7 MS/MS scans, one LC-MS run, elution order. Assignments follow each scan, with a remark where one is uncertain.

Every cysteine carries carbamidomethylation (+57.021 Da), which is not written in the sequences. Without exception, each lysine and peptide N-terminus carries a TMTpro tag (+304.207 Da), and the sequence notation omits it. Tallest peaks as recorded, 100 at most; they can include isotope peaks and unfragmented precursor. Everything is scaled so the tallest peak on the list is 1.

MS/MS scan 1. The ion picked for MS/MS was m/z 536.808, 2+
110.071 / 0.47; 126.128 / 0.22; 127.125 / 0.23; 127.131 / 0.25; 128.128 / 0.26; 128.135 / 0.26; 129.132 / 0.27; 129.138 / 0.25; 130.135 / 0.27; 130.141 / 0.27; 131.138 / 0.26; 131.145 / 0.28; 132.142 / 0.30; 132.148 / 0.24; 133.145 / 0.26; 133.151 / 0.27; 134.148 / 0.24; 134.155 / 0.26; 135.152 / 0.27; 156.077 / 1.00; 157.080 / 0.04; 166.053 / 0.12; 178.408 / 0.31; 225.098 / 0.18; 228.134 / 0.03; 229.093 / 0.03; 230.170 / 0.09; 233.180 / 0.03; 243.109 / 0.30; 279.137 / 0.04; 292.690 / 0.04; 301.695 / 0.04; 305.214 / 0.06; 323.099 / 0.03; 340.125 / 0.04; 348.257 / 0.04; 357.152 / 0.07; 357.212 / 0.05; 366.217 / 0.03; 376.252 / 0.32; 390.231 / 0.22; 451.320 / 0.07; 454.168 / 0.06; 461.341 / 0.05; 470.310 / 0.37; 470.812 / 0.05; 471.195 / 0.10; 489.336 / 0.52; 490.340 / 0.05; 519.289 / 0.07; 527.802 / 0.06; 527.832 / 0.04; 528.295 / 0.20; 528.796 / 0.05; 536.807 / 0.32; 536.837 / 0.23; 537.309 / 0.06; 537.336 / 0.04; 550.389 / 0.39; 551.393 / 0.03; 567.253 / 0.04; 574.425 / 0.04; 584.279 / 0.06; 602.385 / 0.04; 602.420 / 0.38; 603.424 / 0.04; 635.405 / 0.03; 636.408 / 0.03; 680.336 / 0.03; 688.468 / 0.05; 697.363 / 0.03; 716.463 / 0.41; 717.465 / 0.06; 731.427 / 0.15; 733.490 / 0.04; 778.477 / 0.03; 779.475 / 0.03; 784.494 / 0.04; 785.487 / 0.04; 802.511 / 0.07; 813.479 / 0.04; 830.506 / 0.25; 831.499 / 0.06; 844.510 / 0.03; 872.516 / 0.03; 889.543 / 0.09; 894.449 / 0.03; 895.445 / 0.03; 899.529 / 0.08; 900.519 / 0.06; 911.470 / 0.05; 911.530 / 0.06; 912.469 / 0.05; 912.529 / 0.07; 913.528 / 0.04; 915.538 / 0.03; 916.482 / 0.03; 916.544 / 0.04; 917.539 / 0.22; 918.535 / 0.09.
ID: ALLNNSH
Posterior probability: 99%
Explained intensity: 77% | Specificity: one end was not made by the enzyme
Assigned peaks: {"156.077": "y1", "489.336": "b2", "110.071": "immonium H", "716.463": "b4", "602.420": "b3", "536.807": "precursor^2+", "376.252": "b1", "132.142": "reporter ion", "243.109": "y2", "131.145": "reporter ion", "135.152": "reporter ion", "133.151": "reporter ion", "129.132": "reporter ion", "130.141": "reporter ion", "130.135": "reporter ion", "131.138": "reporter ion", "128.128": "reporter ion", "133.145": "reporter ion", "134.155": "reporter ion", "128.135": "reporter ion", "127.131": "reporter ion", "830.506": "b5", "129.138": "reporter ion", "134.148": "reporter ion", "132.148": "reporter ion", "127.125": "reporter ion", "917.539": "b6", "126.128": "reporter ion", "528.295": "precursor-NH3^2+", "225.098": "y2-H2O", "471.195": "y4", "889.543": "a6", "918.535": "b6 isotope", "899.529": "b6-H2O", "357.152": "y3", "802.511": "a5", "537.309": "precursor^2+ isotope", "454.168": "y4-NH3", "305.214": "intact tag", "527.802": "precursor-H2O^2+", "900.519": "b6-NH3", "717.465": "b4 isotope", "584.279": "y5", "461.341": "a2", "688.468": "a4", "528.796": "precursor-NH3^2+ isotope", "490.340": "b2 isotope", "574.425": "a3", "348.257": "a1", "813.479": "b5-NH3", "603.424": "b3 isotope", "157.080": "y1 isotope", "567.253": "y5-NH3", "340.125": "y3-NH3", "697.363": "y6", "229.093": "int NN", "680.336": "y6-NH3", "228.134": "int LN"}

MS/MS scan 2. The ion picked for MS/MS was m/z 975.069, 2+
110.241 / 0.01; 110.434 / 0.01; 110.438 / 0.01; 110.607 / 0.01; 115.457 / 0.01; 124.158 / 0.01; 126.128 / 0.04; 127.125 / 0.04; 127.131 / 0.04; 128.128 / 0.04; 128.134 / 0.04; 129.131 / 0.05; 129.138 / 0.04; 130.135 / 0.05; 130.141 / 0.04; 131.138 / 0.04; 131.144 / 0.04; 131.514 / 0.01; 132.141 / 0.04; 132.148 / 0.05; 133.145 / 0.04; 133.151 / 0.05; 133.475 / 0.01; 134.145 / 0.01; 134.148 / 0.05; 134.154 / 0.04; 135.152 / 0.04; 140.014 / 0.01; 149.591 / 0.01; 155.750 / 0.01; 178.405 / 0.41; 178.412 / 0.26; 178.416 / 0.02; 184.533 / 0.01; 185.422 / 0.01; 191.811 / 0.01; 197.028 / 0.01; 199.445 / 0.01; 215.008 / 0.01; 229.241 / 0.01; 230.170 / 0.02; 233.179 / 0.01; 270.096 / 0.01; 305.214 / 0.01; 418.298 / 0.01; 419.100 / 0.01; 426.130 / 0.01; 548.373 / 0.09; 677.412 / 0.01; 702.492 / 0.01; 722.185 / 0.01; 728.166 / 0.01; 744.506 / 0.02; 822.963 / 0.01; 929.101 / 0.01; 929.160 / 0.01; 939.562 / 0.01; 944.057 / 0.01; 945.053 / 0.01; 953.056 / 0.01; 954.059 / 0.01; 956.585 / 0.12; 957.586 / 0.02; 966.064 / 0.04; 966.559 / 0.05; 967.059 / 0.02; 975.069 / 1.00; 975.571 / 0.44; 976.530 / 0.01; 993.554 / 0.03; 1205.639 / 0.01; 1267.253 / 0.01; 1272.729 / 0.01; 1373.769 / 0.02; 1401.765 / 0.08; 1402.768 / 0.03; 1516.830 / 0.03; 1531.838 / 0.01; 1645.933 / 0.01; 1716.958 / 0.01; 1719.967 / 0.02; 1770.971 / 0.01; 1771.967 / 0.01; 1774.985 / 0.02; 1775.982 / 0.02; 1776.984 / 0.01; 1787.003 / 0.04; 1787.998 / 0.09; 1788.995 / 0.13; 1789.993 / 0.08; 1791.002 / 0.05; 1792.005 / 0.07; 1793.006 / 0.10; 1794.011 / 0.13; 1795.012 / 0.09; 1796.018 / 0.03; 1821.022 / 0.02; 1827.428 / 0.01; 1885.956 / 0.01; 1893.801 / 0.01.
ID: LGIRPDQTSEPK
Posterior probability: 65%
Assigned peaks: {"975.069": "precursor^2+", "975.571": "precursor^2+ isotope", "956.585": "b6", "548.373": "y2", "1401.765": "b10", "132.148": "reporter ion", "966.559": "precursor-NH3^2+", "129.131": "reporter ion", "134.148": "reporter ion", "133.151": "reporter ion", "130.135": "reporter ion", "127.131": "reporter ion", "130.141": "reporter ion", "135.152": "reporter ion", "131.144": "reporter ion", "133.145": "reporter ion", "132.141": "reporter ion", "129.138": "reporter ion", "128.134": "reporter ion", "134.154": "reporter ion", "131.138": "reporter ion", "128.128": "reporter ion", "126.128": "reporter ion", "127.125": "reporter ion", "966.064": "precursor-H2O^2+", "1402.768": "b10 isotope", "993.554": "y6", "1373.769": "a10", "957.586": "b6 isotope", "744.506": "b4", "967.059": "precursor-NH3^2+ isotope", "305.214": "intact tag", "1205.639": "y8", "939.562": "b6-NH3", "1531.838": "y11", "418.298": "b1", "1272.729": "b9", "677.412": "y3", "134.145": "reporter ion"}

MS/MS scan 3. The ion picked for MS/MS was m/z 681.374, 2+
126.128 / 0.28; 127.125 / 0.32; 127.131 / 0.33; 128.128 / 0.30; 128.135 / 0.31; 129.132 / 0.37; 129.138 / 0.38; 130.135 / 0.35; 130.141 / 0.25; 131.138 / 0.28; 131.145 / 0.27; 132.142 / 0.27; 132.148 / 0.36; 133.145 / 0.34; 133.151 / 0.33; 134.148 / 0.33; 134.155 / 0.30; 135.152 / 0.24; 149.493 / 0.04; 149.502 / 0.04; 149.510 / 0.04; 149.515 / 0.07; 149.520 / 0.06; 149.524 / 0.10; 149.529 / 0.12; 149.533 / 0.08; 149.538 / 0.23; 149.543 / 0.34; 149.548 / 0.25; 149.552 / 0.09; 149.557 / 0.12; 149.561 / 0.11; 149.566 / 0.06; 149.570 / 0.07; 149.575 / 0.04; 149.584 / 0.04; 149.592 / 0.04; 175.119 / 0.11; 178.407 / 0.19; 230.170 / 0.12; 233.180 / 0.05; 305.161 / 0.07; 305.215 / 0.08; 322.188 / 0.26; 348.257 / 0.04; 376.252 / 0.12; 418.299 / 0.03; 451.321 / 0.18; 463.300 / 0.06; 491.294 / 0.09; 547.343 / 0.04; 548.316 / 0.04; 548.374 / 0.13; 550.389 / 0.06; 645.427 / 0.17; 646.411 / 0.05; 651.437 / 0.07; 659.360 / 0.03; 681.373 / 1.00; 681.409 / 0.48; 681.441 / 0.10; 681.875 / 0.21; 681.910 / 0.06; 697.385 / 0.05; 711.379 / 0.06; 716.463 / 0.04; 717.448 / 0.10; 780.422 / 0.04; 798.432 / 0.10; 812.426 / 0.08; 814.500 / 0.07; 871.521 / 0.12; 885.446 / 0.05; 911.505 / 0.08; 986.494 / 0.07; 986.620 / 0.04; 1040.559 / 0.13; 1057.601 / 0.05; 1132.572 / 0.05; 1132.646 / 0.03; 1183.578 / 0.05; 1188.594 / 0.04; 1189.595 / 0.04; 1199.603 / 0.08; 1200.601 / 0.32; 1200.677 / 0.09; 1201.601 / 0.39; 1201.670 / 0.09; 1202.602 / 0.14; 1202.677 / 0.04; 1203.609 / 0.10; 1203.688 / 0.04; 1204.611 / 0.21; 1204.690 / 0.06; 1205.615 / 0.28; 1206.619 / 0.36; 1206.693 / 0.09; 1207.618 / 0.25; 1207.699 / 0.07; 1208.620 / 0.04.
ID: ATGYTLEFR
Posterior probability: 99%
Explained intensity: 52% | Specificity: one end was not made by the enzyme
Assigned peaks: {"681.373": "precursor^2+", "129.138": "reporter ion", "129.132": "reporter ion", "132.148": "reporter ion", "130.135": "reporter ion", "133.145": "reporter ion", "134.148": "reporter ion", "133.151": "reporter ion", "127.131": "reporter ion", "127.125": "reporter ion", "128.135": "reporter ion", "134.155": "reporter ion", "128.128": "reporter ion", "131.138": "reporter ion", "126.128": "reporter ion", "132.142": "reporter ion", "131.145": "reporter ion", "322.188": "y2", "130.141": "reporter ion", "135.152": "reporter ion", "681.875": "precursor^2+ isotope", "1040.559": "b7", "376.252": "b1", "175.119": "y1", "798.432": "b5", "305.215": "intact tag", "986.494": "y8", "305.161": "y2-NH3", "697.385": "b4", "885.446": "y7", "348.257": "a1", "780.422": "b5-H2O"}

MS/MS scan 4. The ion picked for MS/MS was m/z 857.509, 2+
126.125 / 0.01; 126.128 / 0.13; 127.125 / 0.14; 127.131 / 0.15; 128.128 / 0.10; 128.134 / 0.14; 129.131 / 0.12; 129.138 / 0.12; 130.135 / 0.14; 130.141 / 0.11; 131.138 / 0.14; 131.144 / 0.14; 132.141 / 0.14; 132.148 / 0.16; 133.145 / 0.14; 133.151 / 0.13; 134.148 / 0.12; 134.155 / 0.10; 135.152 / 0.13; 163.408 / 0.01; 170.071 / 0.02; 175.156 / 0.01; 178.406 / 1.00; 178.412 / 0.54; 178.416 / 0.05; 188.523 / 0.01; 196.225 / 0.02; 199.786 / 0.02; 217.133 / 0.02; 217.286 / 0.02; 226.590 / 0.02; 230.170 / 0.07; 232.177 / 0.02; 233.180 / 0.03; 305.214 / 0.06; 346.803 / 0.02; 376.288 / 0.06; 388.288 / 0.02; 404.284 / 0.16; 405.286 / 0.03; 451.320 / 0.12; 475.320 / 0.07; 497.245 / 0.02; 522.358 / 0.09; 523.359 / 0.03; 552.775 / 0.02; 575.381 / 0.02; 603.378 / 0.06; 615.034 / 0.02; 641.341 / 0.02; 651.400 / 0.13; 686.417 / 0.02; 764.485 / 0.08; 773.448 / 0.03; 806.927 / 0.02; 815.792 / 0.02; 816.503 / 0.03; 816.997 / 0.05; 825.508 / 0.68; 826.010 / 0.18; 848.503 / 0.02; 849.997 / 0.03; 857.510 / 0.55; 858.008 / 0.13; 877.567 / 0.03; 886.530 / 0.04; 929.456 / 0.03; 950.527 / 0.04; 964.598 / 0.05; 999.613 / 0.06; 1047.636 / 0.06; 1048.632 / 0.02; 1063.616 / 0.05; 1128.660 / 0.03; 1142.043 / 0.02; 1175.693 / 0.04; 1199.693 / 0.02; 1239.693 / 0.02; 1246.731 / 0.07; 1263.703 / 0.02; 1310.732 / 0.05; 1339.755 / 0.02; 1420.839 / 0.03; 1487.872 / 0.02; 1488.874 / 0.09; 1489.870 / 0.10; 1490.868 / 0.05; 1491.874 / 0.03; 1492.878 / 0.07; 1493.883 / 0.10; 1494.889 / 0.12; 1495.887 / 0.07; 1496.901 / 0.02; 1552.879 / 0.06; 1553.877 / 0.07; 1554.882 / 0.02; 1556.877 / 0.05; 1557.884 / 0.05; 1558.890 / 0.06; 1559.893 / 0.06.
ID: VAQM(+15.99)SLIEAK
Posterior probability: 99%
Explained intensity: 63% | Specificity: one end was not made by the enzyme
Assigned peaks: {"825.508": "precursor-CH4SO^2+", "857.510": "precursor^2+", "826.010": "precursor-CH4SO^2+ isotope", "132.148": "reporter ion", "404.284": "b1", "127.131": "reporter ion", "130.135": "reporter ion", "131.144": "reporter ion", "128.134": "reporter ion", "132.141": "reporter ion", "133.145": "reporter ion", "127.125": "reporter ion", "131.138": "reporter ion", "858.008": "precursor^2+ isotope", "133.151": "reporter ion", "126.128": "reporter ion", "135.152": "reporter ion", "651.400": "y3", "451.320": "y1", "134.148": "reporter ion", "129.138": "reporter ion", "129.131": "reporter ion", "130.141": "reporter ion", "134.155": "reporter ion", "128.128": "reporter ion", "522.358": "y2", "764.485": "y4", "1246.731": "y9-CH4SO", "475.320": "b2", "999.613": "b7-CH4SO", "603.378": "b3", "305.214": "intact tag", "376.288": "a1", "1047.636": "y7-CH4SO", "1063.616": "b7", "964.598": "y6", "1310.732": "y9", "1175.693": "y8-CH4SO", "950.527": "b6", "886.530": "b6-CH4SO", "1128.660": "b8-CH4SO", "523.359": "y2 isotope", "405.286": "b1 isotope", "773.448": "b5-CH4SO", "877.567": "y5", "1263.703": "b9", "1199.693": "b9-CH4SO", "848.503": "precursor-H2O^2+", "1239.693": "y8", "686.417": "b4-CH4SO", "1048.632": "y7-CH4SO isotope", "575.381": "a3", "126.125": "reporter ion"}

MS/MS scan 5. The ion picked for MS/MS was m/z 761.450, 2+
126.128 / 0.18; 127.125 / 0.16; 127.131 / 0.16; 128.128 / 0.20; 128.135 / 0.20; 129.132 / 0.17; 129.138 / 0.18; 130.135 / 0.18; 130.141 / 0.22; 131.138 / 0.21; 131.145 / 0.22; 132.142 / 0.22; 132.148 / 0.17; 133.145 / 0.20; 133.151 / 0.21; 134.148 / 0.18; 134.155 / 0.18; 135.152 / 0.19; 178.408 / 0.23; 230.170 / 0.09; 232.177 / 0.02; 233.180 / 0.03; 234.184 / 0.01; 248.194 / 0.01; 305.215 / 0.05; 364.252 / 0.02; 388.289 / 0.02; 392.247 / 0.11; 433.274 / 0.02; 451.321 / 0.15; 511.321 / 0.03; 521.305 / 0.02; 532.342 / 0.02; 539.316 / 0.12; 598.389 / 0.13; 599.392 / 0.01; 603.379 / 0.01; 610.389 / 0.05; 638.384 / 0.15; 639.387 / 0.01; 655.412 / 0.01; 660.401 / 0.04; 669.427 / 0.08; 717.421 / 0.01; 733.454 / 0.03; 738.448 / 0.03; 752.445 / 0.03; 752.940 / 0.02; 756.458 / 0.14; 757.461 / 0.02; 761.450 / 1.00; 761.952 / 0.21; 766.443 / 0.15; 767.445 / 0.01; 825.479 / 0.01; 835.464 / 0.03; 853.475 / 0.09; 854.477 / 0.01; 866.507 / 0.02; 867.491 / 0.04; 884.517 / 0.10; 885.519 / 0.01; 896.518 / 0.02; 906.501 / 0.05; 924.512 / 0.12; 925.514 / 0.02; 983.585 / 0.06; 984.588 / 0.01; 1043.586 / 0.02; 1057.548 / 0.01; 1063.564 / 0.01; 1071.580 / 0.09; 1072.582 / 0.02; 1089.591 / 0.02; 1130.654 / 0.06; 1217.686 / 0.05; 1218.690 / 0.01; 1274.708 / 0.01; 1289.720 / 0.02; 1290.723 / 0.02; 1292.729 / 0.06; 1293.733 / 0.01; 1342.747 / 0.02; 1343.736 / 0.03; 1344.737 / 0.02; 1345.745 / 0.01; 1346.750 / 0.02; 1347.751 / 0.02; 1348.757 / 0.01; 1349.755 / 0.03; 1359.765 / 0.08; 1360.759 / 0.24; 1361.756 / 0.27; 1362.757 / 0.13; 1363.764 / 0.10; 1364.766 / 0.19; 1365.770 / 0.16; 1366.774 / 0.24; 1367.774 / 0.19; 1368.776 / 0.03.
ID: SFVQSAFK
Posterior probability: 99%
Explained intensity: 72% | Specificity: one end was not made by the enzyme
Assigned peaks: {"761.450": "precursor^2+", "130.141": "reporter ion", "131.145": "reporter ion", "132.142": "reporter ion", "131.138": "reporter ion", "133.151": "reporter ion", "761.952": "precursor^2+ isotope", "128.128": "reporter ion", "133.145": "reporter ion", "128.135": "reporter ion", "135.152": "reporter ion", "134.148": "reporter ion", "126.128": "reporter ion", "130.135": "reporter ion", "129.138": "reporter ion", "134.155": "reporter ion", "129.132": "reporter ion", "132.148": "reporter ion", "127.131": "reporter ion", "127.125": "reporter ion", "638.384": "b3", "766.443": "b4", "451.321": "y1", "756.458": "y4", "598.389": "y2", "539.316": "b2", "924.512": "b6", "392.247": "b1", "884.517": "y5", "853.475": "b5", "1071.580": "b7", "669.427": "y3", "983.585": "y6", "1130.654": "y7", "305.215": "intact tag", "906.501": "b6-H2O", "610.389": "a3", "867.491": "y5-NH3", "738.448": "y4-H2O", "511.321": "a2", "835.464": "b5-H2O", "752.445": "precursor-H2O^2+", "1043.586": "a7", "752.940": "precursor-H2O^2+ isotope", "896.518": "a6", "866.507": "y5-H2O", "364.252": "a1", "757.461": "y4 isotope", "1072.582": "b7 isotope", "521.305": "b2-H2O", "925.514": "b6 isotope", "767.445": "b4 isotope", "599.392": "y2 isotope", "885.519": "y5 isotope", "825.479": "a5", "639.387": "b3 isotope", "854.477": "b5 isotope", "984.588": "y6 isotope"}

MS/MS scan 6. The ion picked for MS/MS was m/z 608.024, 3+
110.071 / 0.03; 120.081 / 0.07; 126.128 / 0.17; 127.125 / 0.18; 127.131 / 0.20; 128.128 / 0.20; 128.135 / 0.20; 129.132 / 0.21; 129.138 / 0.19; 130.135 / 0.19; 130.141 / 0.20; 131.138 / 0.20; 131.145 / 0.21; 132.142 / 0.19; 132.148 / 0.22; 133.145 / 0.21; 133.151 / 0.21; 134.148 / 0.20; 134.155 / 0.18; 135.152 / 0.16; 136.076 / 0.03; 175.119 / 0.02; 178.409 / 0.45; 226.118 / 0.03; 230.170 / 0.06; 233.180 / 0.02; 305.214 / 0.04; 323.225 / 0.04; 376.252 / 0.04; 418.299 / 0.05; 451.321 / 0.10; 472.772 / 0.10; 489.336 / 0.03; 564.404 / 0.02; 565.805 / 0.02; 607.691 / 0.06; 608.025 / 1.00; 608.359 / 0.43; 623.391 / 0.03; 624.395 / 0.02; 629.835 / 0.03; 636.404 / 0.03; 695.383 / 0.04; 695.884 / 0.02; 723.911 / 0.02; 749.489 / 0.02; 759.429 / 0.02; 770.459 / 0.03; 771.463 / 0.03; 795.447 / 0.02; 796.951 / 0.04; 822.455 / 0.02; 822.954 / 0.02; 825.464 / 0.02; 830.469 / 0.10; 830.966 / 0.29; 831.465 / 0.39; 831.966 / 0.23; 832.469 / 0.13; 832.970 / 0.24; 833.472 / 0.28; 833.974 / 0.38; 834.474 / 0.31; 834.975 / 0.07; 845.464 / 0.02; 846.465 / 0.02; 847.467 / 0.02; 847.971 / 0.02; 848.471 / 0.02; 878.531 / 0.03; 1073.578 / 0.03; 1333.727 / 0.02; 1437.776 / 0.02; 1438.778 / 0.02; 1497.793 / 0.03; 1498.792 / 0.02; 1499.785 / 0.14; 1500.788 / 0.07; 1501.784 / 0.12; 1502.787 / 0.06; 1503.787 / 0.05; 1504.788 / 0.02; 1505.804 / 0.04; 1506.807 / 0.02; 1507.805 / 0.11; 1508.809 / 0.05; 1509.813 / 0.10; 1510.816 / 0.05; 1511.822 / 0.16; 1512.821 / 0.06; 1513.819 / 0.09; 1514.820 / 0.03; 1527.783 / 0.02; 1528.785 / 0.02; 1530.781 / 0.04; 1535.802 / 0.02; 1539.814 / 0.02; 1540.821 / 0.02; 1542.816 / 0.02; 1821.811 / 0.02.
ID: ALFLETEQLK plus a sodium ion in place of a proton (+21.982 Da), site not determined
Posterior probability: 40%
Assigned peaks: {"608.025": "precursor^3+", "608.359": "precursor^3+ isotope", "132.148": "reporter ion", "131.145": "reporter ion", "133.151": "reporter ion", "133.145": "reporter ion", "129.132": "reporter ion", "128.135": "reporter ion", "134.148": "reporter ion", "130.141": "reporter ion", "127.131": "reporter ion", "128.128": "reporter ion", "131.138": "reporter ion", "132.142": "reporter ion", "129.138": "reporter ion", "130.135": "reporter ion", "127.125": "reporter ion", "134.155": "reporter ion", "126.128": "reporter ion", "135.152": "reporter ion", "472.772": "y5^2+", "451.321": "y1", "120.081": "immonium F", "376.252": "b1", "305.214": "intact tag", "878.531": "b5", "636.404": "b3", "489.336": "b2", "1073.578": "y6", "1333.727": "y8", "564.404": "y2", "723.911": "y9^2+", "749.489": "b4"}

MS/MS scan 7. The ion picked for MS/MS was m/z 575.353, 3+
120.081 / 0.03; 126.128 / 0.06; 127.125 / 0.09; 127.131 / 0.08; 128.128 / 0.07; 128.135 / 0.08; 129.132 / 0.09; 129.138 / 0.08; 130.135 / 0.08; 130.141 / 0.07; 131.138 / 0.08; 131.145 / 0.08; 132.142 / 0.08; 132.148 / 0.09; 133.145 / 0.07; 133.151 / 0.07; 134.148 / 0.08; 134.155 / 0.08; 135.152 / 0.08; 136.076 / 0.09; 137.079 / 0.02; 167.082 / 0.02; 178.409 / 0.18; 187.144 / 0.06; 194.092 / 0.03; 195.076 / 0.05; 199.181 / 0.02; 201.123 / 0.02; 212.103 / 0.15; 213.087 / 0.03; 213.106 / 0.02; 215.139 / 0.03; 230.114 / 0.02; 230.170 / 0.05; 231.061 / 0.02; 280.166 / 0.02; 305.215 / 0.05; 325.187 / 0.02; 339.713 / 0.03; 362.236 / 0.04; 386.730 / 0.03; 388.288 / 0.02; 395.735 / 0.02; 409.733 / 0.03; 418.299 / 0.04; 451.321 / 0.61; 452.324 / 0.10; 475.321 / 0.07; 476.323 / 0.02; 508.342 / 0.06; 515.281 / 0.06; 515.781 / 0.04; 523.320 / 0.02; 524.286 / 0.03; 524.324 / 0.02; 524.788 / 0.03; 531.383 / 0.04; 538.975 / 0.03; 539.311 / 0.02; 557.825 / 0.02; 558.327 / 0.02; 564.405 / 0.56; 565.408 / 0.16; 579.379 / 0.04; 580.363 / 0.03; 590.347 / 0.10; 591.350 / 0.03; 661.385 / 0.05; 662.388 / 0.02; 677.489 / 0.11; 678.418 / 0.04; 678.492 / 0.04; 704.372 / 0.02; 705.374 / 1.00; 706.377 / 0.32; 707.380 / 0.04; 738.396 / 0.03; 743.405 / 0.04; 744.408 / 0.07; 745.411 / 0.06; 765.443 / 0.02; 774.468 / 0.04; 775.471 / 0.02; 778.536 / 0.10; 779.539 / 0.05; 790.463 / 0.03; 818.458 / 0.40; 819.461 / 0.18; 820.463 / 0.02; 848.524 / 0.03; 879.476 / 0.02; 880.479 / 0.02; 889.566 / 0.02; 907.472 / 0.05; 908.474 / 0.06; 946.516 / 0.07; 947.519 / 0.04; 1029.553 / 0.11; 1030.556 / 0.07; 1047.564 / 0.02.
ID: GLDDIQTLIK
Posterior probability: 99%
Explained intensity: 77% | Specificity: one end was not made by the enzyme
Assigned peaks: {"705.374": "b4", "451.321": "y1", "564.405": "y2", "818.458": "b5", "706.377": "b4 isotope", "819.461": "b5 isotope", "565.408": "y2 isotope", "212.103": "int QT-H2O", "1029.553": "b7-H2O", "677.489": "y3", "778.536": "y4", "590.347": "b3", "452.324": "y1 isotope", "129.132": "reporter ion", "127.125": "reporter ion", "132.148": "reporter ion", "132.142": "reporter ion", "135.152": "reporter ion", "129.138": "reporter ion", "127.131": "reporter ion", "134.148": "reporter ion", "131.138": "reporter ion", "130.135": "reporter ion", "131.145": "reporter ion", "128.135": "reporter ion", "134.155": "reporter ion", "133.145": "reporter ion", "475.321": "b2", "1030.556": "b7-H2O isotope", "130.141": "reporter ion", "946.516": "b6", "133.151": "reporter ion", "128.128": "reporter ion", "126.128": "reporter ion", "187.144": "int TL-CO", "305.215": "intact tag", "779.539": "y4 isotope", "947.519": "b6 isotope", "678.492": "y3 isotope", "707.380": "b4 2nd isotope", "362.236": "b1", "215.139": "int TL", "790.463": "a5", "591.350": "b3 isotope", "230.114": "int QT", "476.323": "b2 isotope", "231.061": "int DD", "1047.564": "b7", "820.463": "b5 2nd isotope", "889.566": "y5-NH3", "213.106": "int QT-H2O isotope"}

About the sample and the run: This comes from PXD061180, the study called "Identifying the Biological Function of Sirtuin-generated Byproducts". In terms of species, the sample is from Homo sapiens. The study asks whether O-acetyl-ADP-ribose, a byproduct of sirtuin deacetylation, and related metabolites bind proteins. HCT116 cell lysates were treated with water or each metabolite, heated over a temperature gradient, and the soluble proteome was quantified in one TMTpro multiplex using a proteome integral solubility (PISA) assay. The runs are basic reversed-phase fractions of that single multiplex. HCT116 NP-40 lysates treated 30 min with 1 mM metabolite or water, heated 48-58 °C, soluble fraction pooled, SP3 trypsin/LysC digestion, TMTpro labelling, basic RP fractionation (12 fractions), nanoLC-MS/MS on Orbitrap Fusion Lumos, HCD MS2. Sample details: strain: HCT116; material: cell lysate; extract: soluble fraction after 48-58 °C heat gradient; multiplexed treatments: water control, O-acetyl-ADP-ribose, ADP-ribose, nicotinamide, NAD, AMP (1 mM each). Enzyme used for proteolysis: trypsin. Fragmentation: HCD; instrument: Orbitrap Fusion Lumos.